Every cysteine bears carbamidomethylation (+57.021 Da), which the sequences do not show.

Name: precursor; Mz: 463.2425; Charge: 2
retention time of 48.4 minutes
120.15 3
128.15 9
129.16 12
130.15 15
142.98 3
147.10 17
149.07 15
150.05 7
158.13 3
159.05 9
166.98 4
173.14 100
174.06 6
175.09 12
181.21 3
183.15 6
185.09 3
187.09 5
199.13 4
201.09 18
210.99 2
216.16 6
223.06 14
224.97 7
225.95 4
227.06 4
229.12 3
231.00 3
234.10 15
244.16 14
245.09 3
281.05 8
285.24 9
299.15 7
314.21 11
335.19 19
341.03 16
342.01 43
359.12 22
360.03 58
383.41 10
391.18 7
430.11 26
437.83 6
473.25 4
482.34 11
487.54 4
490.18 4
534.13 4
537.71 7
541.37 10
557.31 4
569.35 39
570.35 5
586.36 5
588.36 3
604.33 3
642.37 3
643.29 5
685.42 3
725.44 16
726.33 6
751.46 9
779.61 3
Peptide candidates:
  TVGWFTSK, 98%
Elemental formula: C44H64N10O12
Theoretical neutral mass: 924.4705 Da
Precursor mass error: -0.1 ppm
Cleavages seen: 5 of 7
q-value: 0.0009
Order taken from the database: T1-V2, G3-W4
Labelled peaks: y1 = 147.10 | y2 = 234.10 | y3 = 335.19 | y4 = 482.34 | y6 = 725.44 | b2 = 201.09 | y1-H2O = 129.16 | y1-NH3 = 130.15 | y2-H2O = 216.16 | b2-H2O = 183.15 | a2 = 173.14 | imm F = 120.15 | imm W = 159.05 | y6 isotope = 726.33

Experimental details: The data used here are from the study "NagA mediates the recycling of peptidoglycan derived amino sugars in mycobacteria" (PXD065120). Sample source (organism): Mycolicibacterium smegmatis. Proteolytic enzyme: trypsin. The mass spectrometer was Orbitrap Fusion. The fragment scans are low resolution (about ±0.5 m/z).